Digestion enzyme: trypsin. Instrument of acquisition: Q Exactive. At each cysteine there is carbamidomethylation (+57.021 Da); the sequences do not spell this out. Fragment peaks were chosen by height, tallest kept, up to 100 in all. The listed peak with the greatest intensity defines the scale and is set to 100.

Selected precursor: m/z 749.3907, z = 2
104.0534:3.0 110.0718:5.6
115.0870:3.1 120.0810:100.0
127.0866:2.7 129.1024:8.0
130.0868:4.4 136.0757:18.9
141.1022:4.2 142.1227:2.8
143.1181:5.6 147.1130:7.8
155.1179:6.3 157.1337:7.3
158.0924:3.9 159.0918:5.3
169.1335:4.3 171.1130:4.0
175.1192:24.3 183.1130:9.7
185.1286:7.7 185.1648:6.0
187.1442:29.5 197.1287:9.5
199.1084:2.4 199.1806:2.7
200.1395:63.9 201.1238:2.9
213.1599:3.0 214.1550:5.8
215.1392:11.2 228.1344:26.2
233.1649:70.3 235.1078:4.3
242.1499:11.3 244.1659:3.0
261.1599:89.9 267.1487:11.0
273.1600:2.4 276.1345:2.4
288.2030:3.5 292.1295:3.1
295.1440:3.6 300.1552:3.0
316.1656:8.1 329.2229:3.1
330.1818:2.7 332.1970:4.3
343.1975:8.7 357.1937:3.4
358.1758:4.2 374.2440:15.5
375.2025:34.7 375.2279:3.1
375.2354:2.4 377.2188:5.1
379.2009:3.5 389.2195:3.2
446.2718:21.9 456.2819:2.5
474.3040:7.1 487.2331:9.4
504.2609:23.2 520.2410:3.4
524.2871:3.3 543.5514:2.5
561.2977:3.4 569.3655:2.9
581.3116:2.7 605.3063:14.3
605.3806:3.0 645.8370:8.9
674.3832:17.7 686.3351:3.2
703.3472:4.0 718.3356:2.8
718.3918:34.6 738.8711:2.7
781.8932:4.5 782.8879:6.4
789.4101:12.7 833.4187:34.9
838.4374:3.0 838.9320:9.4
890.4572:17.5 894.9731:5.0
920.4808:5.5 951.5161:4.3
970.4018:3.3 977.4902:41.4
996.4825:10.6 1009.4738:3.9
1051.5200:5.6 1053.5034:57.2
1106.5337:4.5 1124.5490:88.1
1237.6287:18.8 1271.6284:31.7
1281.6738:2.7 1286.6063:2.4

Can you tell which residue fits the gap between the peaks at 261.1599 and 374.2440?
Spacing 113.0841 -> leucine or isoleucine (L/I), residue mass 113.0841.

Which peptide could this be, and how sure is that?
LFLAGYDLTPTMR (prob. 0.99)

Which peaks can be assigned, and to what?
104.0534 [imm. M], 120.0810 [imm. F], 136.0757 [imm. Y], 157.1337 [int LA-CO], 158.0924 [y1-NH3], 171.1130 [int TP-CO], 175.1192 [y1], 185.1286 [int LA], 187.1442 [int LT-CO], 197.1287 [int LT-H2O], 199.1084 [int TP], 215.1392 [int LT], 233.1649 [a2], 242.1499 [int LAG], 261.1599 [b2], 292.1295 [int AGY], 300.1552 [int TPT], 332.1970 [int FLA], 374.2440 [b3], 389.2195 [int FLAG], 487.2331 [y4-NH3], 504.2609 [y4], 605.3063 [y5], 718.3918 [y6], 833.4187 [y7], 996.4825 [y8], 1053.5034 [y9], 1106.5337 [y10-H2O], 1124.5490 [y10], 1237.6287 [y11]

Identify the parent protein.
VPS26, retromer complex component A (vps26a, A0A8P4KEN8), residues 268 to 280 (not unique: other genes encoding it, 3).